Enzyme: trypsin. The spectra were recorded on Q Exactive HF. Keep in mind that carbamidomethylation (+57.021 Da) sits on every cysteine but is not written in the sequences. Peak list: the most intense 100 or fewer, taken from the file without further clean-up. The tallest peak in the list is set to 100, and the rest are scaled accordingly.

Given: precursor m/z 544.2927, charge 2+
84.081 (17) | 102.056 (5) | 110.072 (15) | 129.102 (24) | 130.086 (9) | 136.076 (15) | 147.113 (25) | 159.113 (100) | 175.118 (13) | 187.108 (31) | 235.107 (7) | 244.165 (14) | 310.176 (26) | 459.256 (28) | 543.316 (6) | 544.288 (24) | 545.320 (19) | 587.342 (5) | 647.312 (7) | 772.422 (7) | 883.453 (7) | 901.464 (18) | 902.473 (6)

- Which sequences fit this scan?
  SVEANKPSGAK, 0.99

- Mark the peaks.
  159.113: a2; 187.108: b2; 459.256: y5; 147.113: y1; 544.288: p++; 129.102: y1-H2O; 901.464: y9; 84.081: imm. K-NH3; 130.086: y1-NH3; 883.453: y9-H2O; 772.422: y8; 902.473: y9 isotope; 587.342: y6; 102.056: imm. E

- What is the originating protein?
  Ribosomal protein (LOC100808549, I1L5L1), residues 303 to 313; number of other genes with the same peptide: 1.

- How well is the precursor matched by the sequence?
  With a calculated m/z of 544.2907, the error comes to +3.6 ppm.